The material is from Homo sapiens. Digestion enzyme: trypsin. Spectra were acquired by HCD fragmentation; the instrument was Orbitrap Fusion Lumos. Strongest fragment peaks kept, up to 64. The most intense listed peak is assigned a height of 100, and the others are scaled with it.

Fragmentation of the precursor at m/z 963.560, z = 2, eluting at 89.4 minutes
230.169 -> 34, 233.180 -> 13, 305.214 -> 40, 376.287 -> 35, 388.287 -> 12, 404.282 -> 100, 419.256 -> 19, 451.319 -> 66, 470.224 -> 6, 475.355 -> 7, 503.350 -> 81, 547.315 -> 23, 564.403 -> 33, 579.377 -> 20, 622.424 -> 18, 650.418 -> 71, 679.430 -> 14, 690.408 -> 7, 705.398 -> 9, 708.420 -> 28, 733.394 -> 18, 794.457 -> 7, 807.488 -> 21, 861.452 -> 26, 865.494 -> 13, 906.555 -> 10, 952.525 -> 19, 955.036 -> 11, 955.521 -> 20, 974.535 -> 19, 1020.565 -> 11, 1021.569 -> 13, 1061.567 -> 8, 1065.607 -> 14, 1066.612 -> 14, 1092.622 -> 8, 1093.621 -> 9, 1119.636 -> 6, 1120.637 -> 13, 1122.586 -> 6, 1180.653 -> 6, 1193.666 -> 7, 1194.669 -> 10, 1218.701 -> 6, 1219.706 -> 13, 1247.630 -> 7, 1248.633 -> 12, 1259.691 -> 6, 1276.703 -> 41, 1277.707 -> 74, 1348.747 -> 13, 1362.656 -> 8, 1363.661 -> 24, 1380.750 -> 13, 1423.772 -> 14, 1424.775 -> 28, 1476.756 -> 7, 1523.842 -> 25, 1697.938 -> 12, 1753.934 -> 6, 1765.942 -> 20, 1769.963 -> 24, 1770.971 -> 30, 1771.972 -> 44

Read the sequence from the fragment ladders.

At charge 2+, a precursor m/z of 963.560 gives a neutral mass of 1925.105 Da.

y ions, from the C-terminus, starting at water plus a proton (19.018):
y1 451.319: +432.301 = K(+304.21)
y2 579.377: +128.058 = Q
y3 708.420: +129.043 = E
y4 807.488: +99.068 = V
y5 906.555: +99.067 = V
y 1092.622: +186.067 = perhaps W, or A + D, or E + G (order unknown)
y 1276.703: +184.081 = perhaps P + S (order unknown)
y 1423.772: +147.069 = F
Beyond the last y ion, up to the whole peptide (MH+): 502.34 = possibly V + V, after taking off the terminal +304.21

b series | from N-terminus | start H+ (1.007):
b1 404.282: +403.275 = V with the terminal +304.21
b2 503.350: +99.068 = V
b3 650.418: +147.068 = F
b 1020.565: +370.147 = an unread stretch
b 1119.636: +99.071 = V
b 1218.701: +99.065 = V
From the last b ion up to MH+ less water: 689.40 = an unread stretch

Putting the steps together: (tmtpro)-VVF[184.081][186.067]VVEQK(tmtpro). This is not a full sequence.

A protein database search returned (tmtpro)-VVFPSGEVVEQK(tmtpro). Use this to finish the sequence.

PS accounts for the 184.081 gap (calc. 184.085).
GE accounts for the 186.067 gap (calc. 186.064).
Calculated mass 1925.112 Da; observed 1925.105 Da.

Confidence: very high, 99%
Fragment assignments: 305.214 intact tag | 376.287 a1 | 404.282 b1 | 451.319 y1 | 470.224 int PSGEV | 475.355 a2 | 503.350 b2 | 579.377 y2 | 622.424 a3 | 650.418 b3 | 690.408 y3-H2O | 708.420 y3 | 807.488 y4 | 906.555 y5 | 1020.565 b7 | 1021.569 b7 iso1 | 1092.622 y7 | 1093.621 y7 iso1 | 1119.636 b8 | 1218.701 b9 | 1276.703 y9 | 1423.772 y10
Likely co-fragmented peptide: (tmtpro)-NQWQLSADDLK(tmtpro) [z=2] - 547.315 b2 | 564.403 y2 | 679.430 y3 | 733.394 b3 | 794.457 y4 | 861.452 b4 | 865.494 y5 | 952.525 y6 | 974.535 b5 | 1061.567 b6 | 1065.607 y7 | 1193.666 y8 | 1247.630 b8 | 1362.656 b9